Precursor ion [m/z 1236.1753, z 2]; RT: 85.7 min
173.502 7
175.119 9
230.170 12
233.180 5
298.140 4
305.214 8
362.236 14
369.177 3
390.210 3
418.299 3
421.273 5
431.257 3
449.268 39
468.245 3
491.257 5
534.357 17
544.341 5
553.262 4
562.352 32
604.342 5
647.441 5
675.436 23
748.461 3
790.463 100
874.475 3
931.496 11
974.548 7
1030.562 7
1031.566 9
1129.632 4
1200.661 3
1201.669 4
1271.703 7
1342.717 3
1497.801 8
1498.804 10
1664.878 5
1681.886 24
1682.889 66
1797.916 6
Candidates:
  (tmtpro)-GSILDPSPEAAVVGGNVLTSQR, secure
Theoretical neutral mass: 2470.3352 Da | Error: +0.3 ppm | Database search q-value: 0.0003 | Species: Rattus norvegicus | Order not fixed by the main ion series: P6-S7, P8-A11, G15-V17, S20-Q21
Fragment assignments:
y1 175.119
y3 390.210
y4 491.257
y5 604.342
y8 874.475
y9 931.496
y10 1030.562
y11 1129.632
y15 1497.801
y17 1681.886
b1 362.236
b2 449.268
b3 562.352
b4 675.436
b5 790.463
b7 974.548
b11 1342.717
b2-H2O 431.257
b3-H2O 544.341
a2 421.273
a3 534.357
a4 647.441
internal-PEA 298.140
internal-PEAA 369.177
internal-PEAAV 468.245
internal-PSPEAA 553.262
intact tag 305.214
y15 iso1 1498.804

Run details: The sample derives from Rattus norvegicus. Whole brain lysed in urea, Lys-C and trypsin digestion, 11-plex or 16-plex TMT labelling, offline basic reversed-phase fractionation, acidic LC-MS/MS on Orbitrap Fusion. Recorded for this sample: material: whole brain. For digestion, trypsin was used. Instrument = Orbitrap Fusion; fragmentation = HCD.